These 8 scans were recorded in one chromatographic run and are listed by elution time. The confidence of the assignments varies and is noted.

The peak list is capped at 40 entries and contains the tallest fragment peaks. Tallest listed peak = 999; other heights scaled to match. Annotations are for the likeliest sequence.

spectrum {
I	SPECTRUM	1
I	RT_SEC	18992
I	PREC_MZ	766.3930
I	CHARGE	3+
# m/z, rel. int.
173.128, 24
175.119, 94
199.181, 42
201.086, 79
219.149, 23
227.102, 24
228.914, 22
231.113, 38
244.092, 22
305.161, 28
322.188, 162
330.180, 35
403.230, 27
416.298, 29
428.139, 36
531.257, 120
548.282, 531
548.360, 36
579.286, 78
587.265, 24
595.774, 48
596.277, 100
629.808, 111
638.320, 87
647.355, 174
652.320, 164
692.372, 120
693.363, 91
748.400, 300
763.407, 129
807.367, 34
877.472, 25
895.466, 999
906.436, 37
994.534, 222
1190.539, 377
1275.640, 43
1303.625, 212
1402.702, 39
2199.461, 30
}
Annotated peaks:
175.119	y1
201.086	b2
227.102	PE internal
305.161	y2-NH3
322.188	y2
428.139	TD(-18.01)DN internal
531.257	y4-NH3
548.282	y4
579.286	b5
587.265	b11-NH3++
595.774	b11++
647.355	y5
652.320	b12++
692.372	b6
748.400	y6
763.407	b7
895.466	y7
994.534	y8
1190.539	b11
1275.640	a12
1303.625	b12
1402.702	b13
Top hit: AELQHIATD(-18.01)DNLVFTVPEFR [outside chance] or AELQHIATDD(-18.01)NLVFTVPEFR [outside chance] or AELQHIAT(-18.01)DDNLVFTVPEFR [outside chance]
Taxon: Homo sapiens

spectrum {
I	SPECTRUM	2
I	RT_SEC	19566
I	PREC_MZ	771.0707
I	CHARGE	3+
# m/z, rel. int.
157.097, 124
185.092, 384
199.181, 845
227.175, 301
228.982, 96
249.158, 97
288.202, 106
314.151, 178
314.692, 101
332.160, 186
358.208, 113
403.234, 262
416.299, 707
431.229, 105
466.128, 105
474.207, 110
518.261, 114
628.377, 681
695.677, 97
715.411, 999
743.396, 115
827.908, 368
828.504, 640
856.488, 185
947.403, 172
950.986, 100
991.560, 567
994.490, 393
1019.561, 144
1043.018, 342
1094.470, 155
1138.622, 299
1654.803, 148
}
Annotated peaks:
157.097	PS-CO internal
185.092	PS internal
199.181	a2
227.175	b2
314.151	PSF-H2O internal
314.692	y5++
332.160	PSF internal
358.208	y6++
416.299	y3
431.229	PSFV internal
628.377	y5
695.677	y18+++
715.411	y6
827.908	y14++
828.504	y7
950.986	y16++
991.560	y8
994.490	y17++
1043.018	y18++
1138.622	y9
1654.803	y14
Top hit: LLPSFVS(+27.99)SENAFYLSPDIRK [uncertain] or LLPSFVSS(+27.99)ENAFYLSPDIRK [uncertain]
Taxon: Homo sapiens

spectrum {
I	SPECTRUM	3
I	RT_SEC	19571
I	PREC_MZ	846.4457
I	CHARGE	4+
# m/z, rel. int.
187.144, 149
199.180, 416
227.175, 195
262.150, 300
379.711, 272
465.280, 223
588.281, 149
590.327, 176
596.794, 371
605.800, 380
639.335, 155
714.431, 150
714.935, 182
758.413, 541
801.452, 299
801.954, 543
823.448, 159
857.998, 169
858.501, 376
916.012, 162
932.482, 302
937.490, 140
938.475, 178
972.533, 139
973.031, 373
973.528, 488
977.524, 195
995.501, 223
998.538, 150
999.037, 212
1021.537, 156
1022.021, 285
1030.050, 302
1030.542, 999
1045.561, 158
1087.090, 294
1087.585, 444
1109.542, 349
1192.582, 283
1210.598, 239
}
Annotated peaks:
199.180	a2
227.175	b2
262.150	y2
379.711	y7++
465.280	b4
590.327	y5
596.794	b11-NH3++
758.413	y7
823.448	b7
932.482	y9
937.490	b8
973.528	y17++
1022.021	y18-H2O++
1045.561	y10
1087.585	y19++
1192.582	b11-NH3
Top hit: IITHPNFNGNTLDND(+57.02)IM(+15.99)LIKLSSPATLNSR [outside chance] or IITHPNFNGNTLDNDIM(+15.99)LIK(+57.02)LSSPATLNSR [outside chance]

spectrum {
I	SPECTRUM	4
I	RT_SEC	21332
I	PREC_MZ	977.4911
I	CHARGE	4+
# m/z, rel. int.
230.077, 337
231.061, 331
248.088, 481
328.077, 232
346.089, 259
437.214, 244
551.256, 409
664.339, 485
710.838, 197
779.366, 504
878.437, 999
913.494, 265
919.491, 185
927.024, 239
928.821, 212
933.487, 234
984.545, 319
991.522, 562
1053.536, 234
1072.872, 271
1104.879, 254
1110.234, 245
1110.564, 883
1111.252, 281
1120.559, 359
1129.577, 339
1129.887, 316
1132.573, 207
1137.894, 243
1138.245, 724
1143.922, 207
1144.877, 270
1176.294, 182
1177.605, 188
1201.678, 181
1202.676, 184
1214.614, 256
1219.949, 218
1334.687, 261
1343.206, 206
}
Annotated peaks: no assignments
Top hit: unassigned

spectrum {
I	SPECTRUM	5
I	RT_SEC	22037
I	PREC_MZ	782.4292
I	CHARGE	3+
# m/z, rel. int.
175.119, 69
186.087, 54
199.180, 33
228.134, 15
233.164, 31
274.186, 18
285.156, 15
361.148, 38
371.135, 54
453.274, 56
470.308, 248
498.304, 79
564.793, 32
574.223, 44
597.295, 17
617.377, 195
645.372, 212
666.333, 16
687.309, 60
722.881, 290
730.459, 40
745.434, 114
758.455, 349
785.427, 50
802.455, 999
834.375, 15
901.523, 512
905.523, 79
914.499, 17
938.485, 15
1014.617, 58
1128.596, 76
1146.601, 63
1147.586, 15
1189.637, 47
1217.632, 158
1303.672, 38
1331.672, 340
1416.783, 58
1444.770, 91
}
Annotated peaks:
175.119	y1
186.087	AN internal
228.134	NL internal
274.186	y2
285.156	VGQ internal
470.308	y4
498.304	b4
564.793	b10-H2O++
617.377	y5
645.372	b5
666.333	b12++
722.881	b13++
730.459	a6
745.434	y6
758.455	b6
785.427	y7-NH3
802.455	y7
901.523	y8
905.523	b7
938.485	b17++
1014.617	y9
1146.601	b10
1189.637	a11
1217.632	b11
1303.672	a12
1331.672	b12
1444.770	b13
Top hit: RDILFLFD(-18.01)GSANLVGQFPVVR [favoured] or RDILFLFDGS(-18.01)ANLVGQFPVVR [outside chance]
Taxon: Homo sapiens

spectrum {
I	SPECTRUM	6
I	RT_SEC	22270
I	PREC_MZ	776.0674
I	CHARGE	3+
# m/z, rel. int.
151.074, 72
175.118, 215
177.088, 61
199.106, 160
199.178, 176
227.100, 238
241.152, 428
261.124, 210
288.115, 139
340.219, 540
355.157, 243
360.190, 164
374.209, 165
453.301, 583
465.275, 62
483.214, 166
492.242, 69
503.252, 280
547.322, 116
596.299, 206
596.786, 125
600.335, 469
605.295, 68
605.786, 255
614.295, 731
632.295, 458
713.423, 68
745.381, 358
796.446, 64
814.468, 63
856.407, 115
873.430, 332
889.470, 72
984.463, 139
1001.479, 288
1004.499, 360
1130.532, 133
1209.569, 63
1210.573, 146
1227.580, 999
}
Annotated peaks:
175.118	y1
199.106	PE-CO internal
227.100	PE internal
241.152	b2
261.124	LM(+15.99) internal
288.115	TGE internal
340.219	b3
355.157	PEQ internal
360.190	VLM(+15.99) internal
374.209	y3
453.301	b4
483.214	PEQQ internal
492.242	y8-H2O++
503.252	y4
596.299	PEQQL internal
600.335	b5
605.295	y10-H2O++
605.786	y10-NH3++
614.295	y10++
632.295	y5
713.423	b6
745.381	y6
796.446	b7-H2O
814.468	b7
856.407	y7-NH3
873.430	y7
984.463	y8-NH3
1001.479	y8
1130.532	y9
1209.569	y10-H2O
1227.580	y10
Top hit: (+27.99)-IVVLM(+15.99)LTGEVPEQQLEEAQR [probable]
Cleavages seen: 15 of 19 | Taxon: Homo sapiens | Order taken from the database: I1-V2, G8-V10, A18-Q19

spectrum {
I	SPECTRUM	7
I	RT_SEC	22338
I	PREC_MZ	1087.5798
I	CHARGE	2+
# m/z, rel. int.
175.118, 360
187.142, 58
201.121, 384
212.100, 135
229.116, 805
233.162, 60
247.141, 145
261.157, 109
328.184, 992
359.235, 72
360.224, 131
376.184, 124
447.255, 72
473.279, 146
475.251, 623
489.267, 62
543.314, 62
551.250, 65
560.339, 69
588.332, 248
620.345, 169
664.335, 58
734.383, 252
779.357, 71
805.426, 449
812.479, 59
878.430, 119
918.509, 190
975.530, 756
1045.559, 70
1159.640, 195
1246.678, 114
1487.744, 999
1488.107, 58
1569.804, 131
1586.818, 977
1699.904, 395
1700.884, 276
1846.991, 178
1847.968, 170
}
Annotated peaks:
175.118	y1
201.121	a2
229.116	b2
233.162	FL-CO internal
247.141	VF internal
261.157	FL internal
328.184	b3
359.235	y3
360.224	IVF internal
447.255	a4
473.279	y4
475.251	b4
560.339	a5
588.332	b5
620.345	y5
734.383	y6
805.426	y7
918.509	y8
975.530	y9
1159.640	y11
1246.678	y12
1487.744	y15
1569.804	y16-NH3
1586.818	y16
1699.904	y17
Top hit: DIVFLVD(-18.01)GSSALGLANFNAIR [favoured] or DIVFLVDGS(-18.01)SALGLANFNAIR [outside chance]
Taxon: Homo sapiens

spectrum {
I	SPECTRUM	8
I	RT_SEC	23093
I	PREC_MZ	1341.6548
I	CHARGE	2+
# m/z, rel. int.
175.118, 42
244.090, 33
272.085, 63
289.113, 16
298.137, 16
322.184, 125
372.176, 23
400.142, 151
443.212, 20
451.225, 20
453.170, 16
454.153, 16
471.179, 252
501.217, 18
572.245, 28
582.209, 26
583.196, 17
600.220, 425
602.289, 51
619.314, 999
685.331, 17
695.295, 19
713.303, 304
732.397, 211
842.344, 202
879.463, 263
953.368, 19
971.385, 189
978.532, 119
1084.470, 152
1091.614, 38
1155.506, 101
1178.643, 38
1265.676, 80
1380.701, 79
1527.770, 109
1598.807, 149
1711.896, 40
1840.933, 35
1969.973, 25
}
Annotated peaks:
175.118	y1
244.090	a3
272.085	b3
298.137	PAE internal
322.184	y2
372.176	ELE internal
400.142	b4
443.212	AELE internal
451.225	y3
453.170	b5-H2O
454.153	b5-NH3
471.179	b5
501.217	ELEE internal
582.209	b6-H2O
583.196	b6-NH3
600.220	b6
602.289	y5-NH3
619.314	y5
695.295	b7-H2O
713.303	b7
732.397	y6
842.344	b8
879.463	y7
953.368	b9-H2O
971.385	b9
978.532	y8
1084.470	b10
1091.614	y9
1155.506	b11
1178.643	y10
1265.676	y11
1380.701	y12
1527.770	y13
1598.807	y14
1711.896	y15
1840.933	y16
1969.973	y17
Top hit: (+27.99)-GADQAELEEIAFDSSLVFIPAEFR [probable]
Cleavages seen: 20 of 23 | Taxon: Homo sapiens | Order taken from the database: G1-D3, P20-A21

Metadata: Species sampled: Homo sapiens. The study asks how interferon-gamma pre-conditioning of human adipose tissue-derived mesenchymal stem cells changes the protein cargo of their small extracellular vesicles, which are tested as a therapy for liver cirrhosis. Vesicles from unstimulated and IFN-gamma-stimulated cells were compared by label-free proteomics, one preparation per condition. Sample conditions: strain: adipose tissue-derived mesenchymal stem cells (passage 4); material: small extracellular vesicles from culture supernatant; treatment: interferon gamma pre-conditioning; medium: serum-free advanced DMEM with GlutaMAX; time: 48 h conditioning; extract: ultracentrifugation-enriched small extracellular vesicles, tryptic digest. Digested with trypsin. MS/MS acquired on Q Exactive HF.